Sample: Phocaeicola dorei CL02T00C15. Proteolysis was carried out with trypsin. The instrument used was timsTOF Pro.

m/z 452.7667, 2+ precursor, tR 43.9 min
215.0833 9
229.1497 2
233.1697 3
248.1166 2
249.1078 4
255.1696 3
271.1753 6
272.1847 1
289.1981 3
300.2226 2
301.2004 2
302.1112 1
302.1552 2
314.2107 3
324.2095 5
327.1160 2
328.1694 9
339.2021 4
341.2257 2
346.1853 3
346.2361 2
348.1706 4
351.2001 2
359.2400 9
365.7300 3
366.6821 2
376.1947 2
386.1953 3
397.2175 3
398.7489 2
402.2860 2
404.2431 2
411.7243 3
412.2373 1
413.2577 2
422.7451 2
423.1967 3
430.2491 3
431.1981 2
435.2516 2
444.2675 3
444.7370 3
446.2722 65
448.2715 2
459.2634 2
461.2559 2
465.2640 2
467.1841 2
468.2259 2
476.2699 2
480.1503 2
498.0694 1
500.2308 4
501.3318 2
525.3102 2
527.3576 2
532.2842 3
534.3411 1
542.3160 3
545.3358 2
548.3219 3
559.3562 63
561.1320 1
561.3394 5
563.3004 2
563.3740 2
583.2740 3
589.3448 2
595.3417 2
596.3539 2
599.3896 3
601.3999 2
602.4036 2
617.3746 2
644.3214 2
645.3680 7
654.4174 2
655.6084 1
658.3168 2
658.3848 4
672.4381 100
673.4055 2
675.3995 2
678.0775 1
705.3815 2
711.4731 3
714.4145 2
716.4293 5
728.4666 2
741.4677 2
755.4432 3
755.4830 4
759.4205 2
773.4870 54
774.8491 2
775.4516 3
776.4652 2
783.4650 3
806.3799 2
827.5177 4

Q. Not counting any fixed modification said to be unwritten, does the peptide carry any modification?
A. No, there is none to report.

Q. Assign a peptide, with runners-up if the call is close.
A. MTLISALR [very high]

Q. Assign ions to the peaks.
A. y3 = 359.2400, y4 = 446.2722, y5 = 559.3562, y6 = 672.4381, y7 = 773.4870, b4 = 459.2634, y2-NH3 = 271.1753, y7-H2O = 755.4830, b2-H2O = 215.0833, b3-H2O = 328.1694

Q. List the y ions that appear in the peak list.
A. y3, y4, y5, y6 and y7.

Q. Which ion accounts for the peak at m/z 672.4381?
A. The identity of the m/z 672.4381 peak is y6: the last 6 residues (LISALR), charge 1+.